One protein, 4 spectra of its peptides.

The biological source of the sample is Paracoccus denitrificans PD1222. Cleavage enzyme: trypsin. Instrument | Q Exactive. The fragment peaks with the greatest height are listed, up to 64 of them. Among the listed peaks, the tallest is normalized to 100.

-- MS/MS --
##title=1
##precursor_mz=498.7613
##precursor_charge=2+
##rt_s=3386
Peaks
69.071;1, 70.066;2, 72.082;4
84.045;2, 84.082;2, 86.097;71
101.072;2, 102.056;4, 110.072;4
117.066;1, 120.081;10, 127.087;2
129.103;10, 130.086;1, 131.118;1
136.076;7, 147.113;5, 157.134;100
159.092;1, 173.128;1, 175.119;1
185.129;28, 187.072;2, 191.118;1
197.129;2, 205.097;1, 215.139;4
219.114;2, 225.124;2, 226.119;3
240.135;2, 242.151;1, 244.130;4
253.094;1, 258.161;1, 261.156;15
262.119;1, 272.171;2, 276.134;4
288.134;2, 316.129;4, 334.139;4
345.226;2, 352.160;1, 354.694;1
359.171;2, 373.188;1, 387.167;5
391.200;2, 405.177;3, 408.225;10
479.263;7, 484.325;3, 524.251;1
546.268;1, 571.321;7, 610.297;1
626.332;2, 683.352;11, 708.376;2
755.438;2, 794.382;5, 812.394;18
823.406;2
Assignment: AIEGFAFNK
Confidence: 0.99
Fragment assignments: a2 at 157.134 | imm. L/I at 86.097 | b2 at 185.129 | y7 at 812.394 | y2 at 261.156 | y6 at 683.352 | y1-H2O at 129.103 | y3 at 408.225 | imm. F at 120.081 | y4 at 479.263 | y7-H2O at 794.382 | y1 at 147.113 | internal-EGF at 334.139 | internal-GFA at 276.134 | internal-EGF-H2O at 316.129 | imm. E at 102.056 | y2-NH3 at 244.130 | internal-EGFA at 405.177 | imm. E-H2O at 84.045 | internal-FA at 219.114 | imm. K-NH3 at 84.082 | internal-EG at 187.072 | y4(2+) at 240.135 | y5 at 626.332 | y3-NH3 at 391.200 | internal-FA-CO at 191.118 | internal-FN at 262.119 | internal-GF at 205.097 | y1-NH3 at 130.086

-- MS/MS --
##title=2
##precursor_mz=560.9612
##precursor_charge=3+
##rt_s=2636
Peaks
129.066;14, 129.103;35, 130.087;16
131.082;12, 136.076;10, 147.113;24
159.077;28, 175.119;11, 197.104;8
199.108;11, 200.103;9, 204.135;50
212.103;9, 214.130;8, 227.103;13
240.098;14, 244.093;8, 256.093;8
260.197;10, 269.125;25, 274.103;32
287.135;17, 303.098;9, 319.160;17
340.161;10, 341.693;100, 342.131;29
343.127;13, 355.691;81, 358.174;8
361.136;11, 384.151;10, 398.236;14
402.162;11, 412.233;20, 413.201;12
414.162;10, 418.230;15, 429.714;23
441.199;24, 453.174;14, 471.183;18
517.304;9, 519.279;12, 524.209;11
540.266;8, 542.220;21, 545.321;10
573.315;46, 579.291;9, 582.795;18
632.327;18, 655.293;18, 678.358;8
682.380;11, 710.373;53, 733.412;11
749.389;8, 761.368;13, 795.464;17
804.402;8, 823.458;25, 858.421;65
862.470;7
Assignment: GRPVYHLPEDVVDGK
Confidence: 0.99
Fragment assignments: b6(2+) at 355.691 | y8 at 858.421 | b6 at 710.373 | y2 at 204.135 | b5 at 573.315 | y1-H2O at 129.103 | internal-PED at 342.131 | b7 at 823.458 | internal-PEDV at 441.199 | y1 at 147.113 | y8(2+) at 429.714 | b7(2+) at 412.233 | b10(2+) at 582.795 | internal-PEDVVD at 655.293 | y6 at 632.327 | a7 at 795.464 | y3 at 319.160 | y1-NH3 at 130.087 | y4 at 418.230 | y7 at 761.368 | internal-PE at 227.103 | internal-PE-CO at 199.108 | a6 at 682.380 | imm. Y at 136.076 | a5 at 545.321 | y5 at 517.304 | b2-NH3 at 197.104 | internal-PEDVV at 540.266 | b2 at 214.130

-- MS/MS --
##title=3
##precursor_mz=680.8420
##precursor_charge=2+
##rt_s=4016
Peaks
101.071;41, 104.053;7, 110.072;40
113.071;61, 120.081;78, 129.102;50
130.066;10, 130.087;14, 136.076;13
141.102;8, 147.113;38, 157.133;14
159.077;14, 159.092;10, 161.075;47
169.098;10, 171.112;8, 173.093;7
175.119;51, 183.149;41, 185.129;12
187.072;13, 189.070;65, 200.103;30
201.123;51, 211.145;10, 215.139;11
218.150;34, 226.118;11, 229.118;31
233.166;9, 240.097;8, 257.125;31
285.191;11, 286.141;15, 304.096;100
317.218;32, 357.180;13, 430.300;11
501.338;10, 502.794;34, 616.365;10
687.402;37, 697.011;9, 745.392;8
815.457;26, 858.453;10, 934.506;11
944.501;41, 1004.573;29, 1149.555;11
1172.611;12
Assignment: GMDLEQADALVAK
Confidence: 0.99
Fragment assignments: b3 at 304.096 | b2 at 189.070 | y2-NH3 at 201.123 | y1-H2O at 129.102 | a2 at 161.075 | y9 at 944.501 | imm. Q at 101.071 | y1 at 147.113 | y7 at 687.402 | y2 at 218.150 | y3 at 317.218 | internal-DL at 229.118 | internal-QA at 200.103 | y8 at 815.457 | internal-AL-CO at 157.133 | internal-AD-CO at 159.077 | y1-NH3 at 130.087 | internal-AD at 187.072 | y11 at 1172.611 | internal-AL at 185.129 | y4 at 430.300 | y6 at 616.365 | y5 at 501.338 | internal-VA at 171.112 | imm. M at 104.053

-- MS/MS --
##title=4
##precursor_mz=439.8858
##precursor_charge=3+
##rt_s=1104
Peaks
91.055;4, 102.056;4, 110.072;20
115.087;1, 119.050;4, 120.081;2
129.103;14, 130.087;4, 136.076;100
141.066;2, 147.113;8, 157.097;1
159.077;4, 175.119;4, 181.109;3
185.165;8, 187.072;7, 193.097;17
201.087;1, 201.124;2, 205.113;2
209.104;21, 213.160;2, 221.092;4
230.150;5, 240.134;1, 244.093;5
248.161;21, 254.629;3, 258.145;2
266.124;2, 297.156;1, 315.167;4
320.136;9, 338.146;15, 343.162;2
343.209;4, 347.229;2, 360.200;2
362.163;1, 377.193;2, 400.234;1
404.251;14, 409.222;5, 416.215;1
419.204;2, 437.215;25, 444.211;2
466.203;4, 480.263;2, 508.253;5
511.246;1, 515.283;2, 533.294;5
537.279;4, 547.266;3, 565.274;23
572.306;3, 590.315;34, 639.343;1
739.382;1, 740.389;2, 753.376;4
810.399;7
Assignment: HAEVAGYGEGVTK
Confidence: 0.99
Fragment assignments: imm. Y at 136.076 | y6 at 590.315 | b4 at 437.215 | b6 at 565.274 | y2 at 248.161 | b2 at 209.104 | imm. H at 110.072 | internal-GY-CO at 193.097 | b3 at 338.146 | y1-H2O at 129.103 | y4 at 404.251 | b3-H2O at 320.136 | y1 at 147.113 | y8 at 810.399 | internal-GE at 187.072 | internal-GEG at 244.093 | b5 at 508.253 | y2-H2O at 230.150 | a4 at 409.222 | y5 at 533.294 | imm. E at 102.056 | a6 at 537.279 | y1-NH3 at 130.087 | y7 at 753.376 | internal-GE-CO at 159.077 | internal-GY at 221.092 | a2 at 181.109 | b5(2+) at 254.629 | b6-H2O at 547.266 | y6-H2O at 572.306 | internal-VT at 201.124 | y5-H2O(2+) at 258.145 | y5-H2O at 515.283 | y3 at 347.229 | internal-GEGV at 343.162 | b4-H2O at 419.204 | y7(2+) at 377.193 | internal-GV at 157.097 | internal-AE at 201.087

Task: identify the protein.
Leucine--tRNA ligase (leuS, A1B5Q5).

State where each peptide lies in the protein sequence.
GMDLEQADALVAK (364-376), HAEVAGYGEGVTK (411-423), GRPVYHLPEDVVDGK (593-607), AIEGFAFNK (705-713).

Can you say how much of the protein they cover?
The peptides include 50 of the 844 residues of the protein (6%).